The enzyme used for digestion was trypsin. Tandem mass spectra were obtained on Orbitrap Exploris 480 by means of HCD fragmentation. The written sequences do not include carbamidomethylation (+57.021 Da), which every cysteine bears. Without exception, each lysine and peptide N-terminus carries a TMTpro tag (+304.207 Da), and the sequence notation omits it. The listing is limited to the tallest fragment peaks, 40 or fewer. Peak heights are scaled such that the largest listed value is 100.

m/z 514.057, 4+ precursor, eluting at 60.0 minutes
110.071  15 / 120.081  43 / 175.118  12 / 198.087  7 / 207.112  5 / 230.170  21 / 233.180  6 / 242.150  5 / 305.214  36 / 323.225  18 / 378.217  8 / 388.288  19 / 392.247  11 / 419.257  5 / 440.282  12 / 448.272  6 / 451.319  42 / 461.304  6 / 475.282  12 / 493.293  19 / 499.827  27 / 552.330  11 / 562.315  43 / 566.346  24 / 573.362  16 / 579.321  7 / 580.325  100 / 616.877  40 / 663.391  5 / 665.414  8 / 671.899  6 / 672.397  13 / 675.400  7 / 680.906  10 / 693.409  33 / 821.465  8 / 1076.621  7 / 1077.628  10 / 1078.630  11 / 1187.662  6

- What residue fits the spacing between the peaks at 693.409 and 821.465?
  With a residue mass of 128.059, glutamine (Q) matches the gap of 128.056.

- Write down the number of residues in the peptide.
  Length: 10 residues.

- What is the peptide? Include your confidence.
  {"STSIQSFKDK": 0.99}

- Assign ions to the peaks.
  451.319 = y1, 566.346 = y2, 499.827 = y3^2, 573.362 = y4^2, 616.877 = y5^2, 680.906 = y6^2, 392.247 = b1, 493.293 = b2, 580.325 = b3, 693.409 = b4, 821.465 = b5, 671.899 = y6-H2O^2, 672.397 = y6-NH3^2, 475.282 = b2-H2O, 562.315 = b3-H2O, 675.400 = b4-H2O, 552.330 = a3, 665.414 = a4, 242.150 = int. IQ, 120.081 = imm(F), 305.214 = whole tag

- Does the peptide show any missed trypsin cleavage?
  The sequence shows 1: after K8.

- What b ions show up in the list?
  b1, b2, b3, b4 and b5.

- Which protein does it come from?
  Plastin-3 (PLS3, P13797), residues 538 to 547.